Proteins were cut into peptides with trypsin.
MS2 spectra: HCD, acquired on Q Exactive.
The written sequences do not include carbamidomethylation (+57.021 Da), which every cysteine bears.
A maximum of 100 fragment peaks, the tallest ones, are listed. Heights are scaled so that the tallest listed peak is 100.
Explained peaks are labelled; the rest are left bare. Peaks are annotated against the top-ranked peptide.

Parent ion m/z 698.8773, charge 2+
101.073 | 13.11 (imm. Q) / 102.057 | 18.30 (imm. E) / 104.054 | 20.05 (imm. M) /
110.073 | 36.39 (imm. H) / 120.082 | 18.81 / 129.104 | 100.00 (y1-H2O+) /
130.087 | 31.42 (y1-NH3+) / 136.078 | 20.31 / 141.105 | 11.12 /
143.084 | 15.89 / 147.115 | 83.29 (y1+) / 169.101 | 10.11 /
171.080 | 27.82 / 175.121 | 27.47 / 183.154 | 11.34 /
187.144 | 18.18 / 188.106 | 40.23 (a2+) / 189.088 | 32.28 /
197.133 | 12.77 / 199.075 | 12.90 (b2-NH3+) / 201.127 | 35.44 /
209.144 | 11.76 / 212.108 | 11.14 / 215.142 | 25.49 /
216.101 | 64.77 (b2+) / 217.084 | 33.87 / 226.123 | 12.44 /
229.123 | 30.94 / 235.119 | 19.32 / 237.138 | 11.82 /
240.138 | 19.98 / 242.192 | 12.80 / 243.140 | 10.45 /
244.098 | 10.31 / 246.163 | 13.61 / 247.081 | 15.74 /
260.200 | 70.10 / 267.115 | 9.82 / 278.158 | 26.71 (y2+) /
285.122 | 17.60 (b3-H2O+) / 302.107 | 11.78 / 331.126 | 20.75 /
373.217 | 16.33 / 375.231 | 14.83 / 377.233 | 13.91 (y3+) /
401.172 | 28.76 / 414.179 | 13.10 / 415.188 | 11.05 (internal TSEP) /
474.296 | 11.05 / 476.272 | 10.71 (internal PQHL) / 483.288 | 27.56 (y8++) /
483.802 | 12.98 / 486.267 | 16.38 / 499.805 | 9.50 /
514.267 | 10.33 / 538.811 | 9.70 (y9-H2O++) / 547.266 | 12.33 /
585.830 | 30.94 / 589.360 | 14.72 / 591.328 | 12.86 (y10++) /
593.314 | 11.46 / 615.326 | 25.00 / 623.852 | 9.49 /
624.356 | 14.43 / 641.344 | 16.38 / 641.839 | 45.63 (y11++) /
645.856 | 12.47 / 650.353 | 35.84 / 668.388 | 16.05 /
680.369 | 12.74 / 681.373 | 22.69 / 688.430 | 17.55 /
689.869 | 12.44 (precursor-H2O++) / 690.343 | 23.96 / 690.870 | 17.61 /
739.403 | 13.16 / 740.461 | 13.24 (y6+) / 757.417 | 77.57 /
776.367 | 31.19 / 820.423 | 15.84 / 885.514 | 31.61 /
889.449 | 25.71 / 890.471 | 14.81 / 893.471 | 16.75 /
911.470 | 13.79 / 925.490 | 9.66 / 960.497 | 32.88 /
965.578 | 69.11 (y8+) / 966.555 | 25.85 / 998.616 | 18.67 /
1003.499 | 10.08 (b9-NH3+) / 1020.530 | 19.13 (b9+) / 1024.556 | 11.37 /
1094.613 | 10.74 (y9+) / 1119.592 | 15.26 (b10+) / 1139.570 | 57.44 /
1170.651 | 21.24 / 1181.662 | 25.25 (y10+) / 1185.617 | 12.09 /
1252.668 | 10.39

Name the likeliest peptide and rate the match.
NTSEPQHLLVMK
Confidence in the match: high, 99%

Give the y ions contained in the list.
y1, y2, y3, y6, y8, y9, y10 and y11.

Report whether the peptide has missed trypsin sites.
None were missed.

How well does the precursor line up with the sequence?
Calculation gives m/z 698.8663, hence an error of +15.7 ppm.

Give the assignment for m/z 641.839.
Peak m/z 641.839 -> y11++: the last 11 residues (TSEPQHLLVMK), charge 2+.